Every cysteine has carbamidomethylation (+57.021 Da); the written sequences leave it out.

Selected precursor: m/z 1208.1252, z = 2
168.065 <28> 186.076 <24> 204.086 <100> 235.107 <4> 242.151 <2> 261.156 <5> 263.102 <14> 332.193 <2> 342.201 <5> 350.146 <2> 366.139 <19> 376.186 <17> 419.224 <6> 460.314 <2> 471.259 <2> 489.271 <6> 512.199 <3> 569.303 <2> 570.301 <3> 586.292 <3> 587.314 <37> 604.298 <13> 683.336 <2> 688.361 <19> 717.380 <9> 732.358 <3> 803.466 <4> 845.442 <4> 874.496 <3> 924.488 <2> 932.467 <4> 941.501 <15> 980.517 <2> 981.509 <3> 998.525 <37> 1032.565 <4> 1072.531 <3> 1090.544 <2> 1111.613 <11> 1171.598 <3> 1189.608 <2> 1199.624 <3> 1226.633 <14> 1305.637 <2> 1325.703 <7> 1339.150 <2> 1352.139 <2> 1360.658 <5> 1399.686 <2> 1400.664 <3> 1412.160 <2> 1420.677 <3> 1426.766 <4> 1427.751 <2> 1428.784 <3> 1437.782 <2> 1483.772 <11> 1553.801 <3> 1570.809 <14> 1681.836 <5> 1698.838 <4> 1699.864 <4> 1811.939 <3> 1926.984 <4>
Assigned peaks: 261.156 [y2], 332.193 [y3], 419.224 [y4], 587.314 [y6], 688.361 [y7], 941.501 [y10], 998.525 [y11], 1111.613 [y12], 1226.633 [y13], 1325.703 [y14], 1426.766 [y15], 1483.772 [y16], 1570.809 [y17], 1811.939 [y19], 1926.984 [y20], 263.102 [b2], 376.186 [b3], 489.271 [b4], 604.298 [b5], 717.380 [b6], 845.442 [b7], 932.467 [b8], 1090.544 [b10], 1189.608 [b11], 569.303 [y6-18], 980.517 [y11-18], 981.509 [y11-17], 1681.836 [y18-17], 471.259 [b4-18], 586.292 [b5-18], 1072.531 [b10-18], 1171.598 [b11-18], 235.107 [a2], 242.151 [int(LQ)], 342.201 [int(LLD)]
Proposed sequence: DFLLDLQSGTVDIGPGVTPASANK (prob. 0.99)
PTMs: none | Formula: C106H171N27O37 | Monoisotopic mass: 2414.2329 Da | Matched intensity: 55% | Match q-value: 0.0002 | Neutral mass: 2414.236 Da | Order taken from the database: D1-F2, P15-V17, P19-A20, N23-K24

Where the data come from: Sample species: Nicotiana benthamiana. Enzymatic digestion was performed using trypsin. For these measurements the instrument was Q Exactive and fragmentation was done by HCD.